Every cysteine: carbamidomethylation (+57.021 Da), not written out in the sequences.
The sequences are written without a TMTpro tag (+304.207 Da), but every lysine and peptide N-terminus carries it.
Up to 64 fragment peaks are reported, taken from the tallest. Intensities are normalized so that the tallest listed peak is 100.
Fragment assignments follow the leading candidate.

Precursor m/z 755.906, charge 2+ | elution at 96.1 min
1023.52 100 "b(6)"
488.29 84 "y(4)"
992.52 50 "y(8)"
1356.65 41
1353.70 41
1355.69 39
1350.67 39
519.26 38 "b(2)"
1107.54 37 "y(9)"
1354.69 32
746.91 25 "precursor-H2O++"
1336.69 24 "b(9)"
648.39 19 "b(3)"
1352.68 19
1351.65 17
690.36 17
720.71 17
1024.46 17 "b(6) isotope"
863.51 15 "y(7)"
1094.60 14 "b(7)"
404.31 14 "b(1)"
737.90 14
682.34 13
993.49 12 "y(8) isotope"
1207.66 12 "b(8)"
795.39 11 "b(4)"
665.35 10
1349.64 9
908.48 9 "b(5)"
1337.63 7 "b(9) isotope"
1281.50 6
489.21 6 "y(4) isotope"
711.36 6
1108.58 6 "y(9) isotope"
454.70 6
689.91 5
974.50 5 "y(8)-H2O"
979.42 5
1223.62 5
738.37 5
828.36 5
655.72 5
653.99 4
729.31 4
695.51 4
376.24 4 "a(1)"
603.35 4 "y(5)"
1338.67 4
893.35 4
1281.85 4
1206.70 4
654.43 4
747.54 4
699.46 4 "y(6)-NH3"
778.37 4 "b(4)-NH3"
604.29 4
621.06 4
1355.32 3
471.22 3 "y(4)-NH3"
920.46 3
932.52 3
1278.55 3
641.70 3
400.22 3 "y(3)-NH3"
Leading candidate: VDEFLDALER
Match confidence: confident
Next best: none close
Mods: only the fixed ones; Chemical formula: C61[13C]7H108N14[15N]2O22; Monoisotopic mass: 1509.8000 Da; Matched intensity: 56%; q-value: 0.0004; Species: Streptomyces formicae

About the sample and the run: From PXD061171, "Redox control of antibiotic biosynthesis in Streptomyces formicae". The sample originates from Streptomyces formicae. The sample: material: whole-cell biomass; medium: SFM agar; time: 5 days growth. Proteolysis: trypsin. Precursors were fragmented using CID; instrument: Orbitrap Eclipse. Fragment masses are of low resolution, good to about 0.5 m/z.